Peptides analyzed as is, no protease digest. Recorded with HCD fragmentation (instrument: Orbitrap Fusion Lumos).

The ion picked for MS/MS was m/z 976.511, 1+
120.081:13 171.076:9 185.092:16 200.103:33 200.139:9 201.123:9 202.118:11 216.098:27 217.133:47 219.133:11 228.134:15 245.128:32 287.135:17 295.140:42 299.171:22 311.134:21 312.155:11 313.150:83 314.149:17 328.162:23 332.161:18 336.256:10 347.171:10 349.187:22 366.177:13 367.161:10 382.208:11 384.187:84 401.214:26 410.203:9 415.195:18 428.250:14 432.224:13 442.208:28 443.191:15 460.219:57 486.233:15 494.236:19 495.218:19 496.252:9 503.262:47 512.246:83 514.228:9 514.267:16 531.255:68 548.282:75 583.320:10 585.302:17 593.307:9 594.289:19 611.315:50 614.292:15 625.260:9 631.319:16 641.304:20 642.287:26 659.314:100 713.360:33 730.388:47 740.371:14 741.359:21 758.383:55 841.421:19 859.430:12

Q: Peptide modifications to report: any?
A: No.

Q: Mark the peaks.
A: y2 at 219.133 | b2 at 245.128 | b3 at 332.161 | b4 at 460.219 | b5 at 531.255 | b6 at 659.314 | b7 at 758.383 | b8 at 859.430 | y2-18 at 201.123 | y4-18 at 428.250 | b4-18 at 442.208 | b4-17 at 443.191 | b5-17 at 514.228 | b6-18 at 641.304 | b6-17 at 642.287 | b7-18 at 740.371 | b7-17 at 741.359 | b8-18 at 841.421 | a2 at 217.133 | a4 at 432.224 | a5 at 503.262 | a6 at 631.319 | a7 at 730.388 | int SQA at 287.135 | int PSQ-18 at 295.140 | int AQV at 299.171 | int PSQ at 313.150 | int QAQ at 328.162 | int PSQA at 384.187 | int SQAQ at 415.195 | int PSQAQ at 512.246 | int PSQAQV at 611.315 | immonium F at 120.081

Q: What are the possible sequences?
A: FPSQAQVTV, 99%

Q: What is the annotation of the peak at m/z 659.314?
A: The peak at m/z 659.314 belongs to b6, i.e. the first 6 residues (FPSQAQ), charge 1+.

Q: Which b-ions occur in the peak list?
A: b2, b3, b4, b5, b6, b7 and b8.